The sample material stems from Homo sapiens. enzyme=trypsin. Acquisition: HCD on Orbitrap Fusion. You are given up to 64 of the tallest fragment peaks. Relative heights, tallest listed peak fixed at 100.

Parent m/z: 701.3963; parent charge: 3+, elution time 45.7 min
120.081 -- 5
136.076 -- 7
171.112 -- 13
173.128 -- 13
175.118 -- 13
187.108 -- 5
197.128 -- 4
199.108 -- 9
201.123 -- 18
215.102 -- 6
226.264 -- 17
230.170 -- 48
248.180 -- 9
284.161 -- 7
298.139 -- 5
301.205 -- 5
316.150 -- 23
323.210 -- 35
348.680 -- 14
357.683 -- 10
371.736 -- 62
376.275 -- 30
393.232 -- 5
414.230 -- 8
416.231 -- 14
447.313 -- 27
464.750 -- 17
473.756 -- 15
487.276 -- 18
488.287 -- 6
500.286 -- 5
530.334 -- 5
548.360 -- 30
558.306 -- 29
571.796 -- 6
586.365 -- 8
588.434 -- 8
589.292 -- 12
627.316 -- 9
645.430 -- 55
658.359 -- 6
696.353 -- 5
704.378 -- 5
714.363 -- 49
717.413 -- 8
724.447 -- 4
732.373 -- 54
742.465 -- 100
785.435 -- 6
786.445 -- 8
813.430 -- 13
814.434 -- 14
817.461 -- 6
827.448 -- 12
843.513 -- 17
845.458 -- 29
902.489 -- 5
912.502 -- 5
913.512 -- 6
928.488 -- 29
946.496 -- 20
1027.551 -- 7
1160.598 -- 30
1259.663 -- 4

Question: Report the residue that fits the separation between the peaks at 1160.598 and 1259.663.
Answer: gap=99.065; residue=valine (V); residue mass=99.068

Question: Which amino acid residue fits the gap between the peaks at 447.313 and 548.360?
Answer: Here the gap is 101.047, a match for threonine (T) with its residue mass of 101.048.

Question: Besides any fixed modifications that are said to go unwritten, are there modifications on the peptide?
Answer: Yes, as follows: a TMT 6/10/11-plex tag on the N-terminus and a TMT 6/10/11-plex tag on K17.

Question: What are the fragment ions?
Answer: 376.275 is y1, 447.313 is y2, 548.360 is y3, 323.210 is y4 2+, 742.465 is y5, 371.736 is y5 2+, 843.513 is y6, 301.205 is b1, 416.231 is b2, 487.276 is b3, 558.306 is b4, 732.373 is b6, 845.458 is b7, 946.496 is b8, 1160.598 is b10, 1259.663 is b11, 724.447 is y5-H2O, 714.363 is b6-H2O, 827.448 is b7-H2O, 928.488 is b8-H2O, 1027.551 is b9-H2O, 704.378 is a6, 817.461 is a7, 171.112 is int. TP-CO, 173.128 is int. SL-CO, 187.108 is int. VD-CO, 199.108 is int. TP, 201.123 is int. SL, 215.102 is int. VD, 298.139 is int. TVD-H2O, 316.150 is int. TVD, 230.170 is intact tag

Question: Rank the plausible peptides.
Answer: (+229.16)-ADAASSLTVDVTPPTAK(+229.16)
Assignment confidence: firm, 99%

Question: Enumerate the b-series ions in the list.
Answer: b1, b2, b3, b4, b6, b7, b8, b10 and b11.

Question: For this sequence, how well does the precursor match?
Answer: The m/z should be 701.3964 in theory, so the error is -0.1 ppm.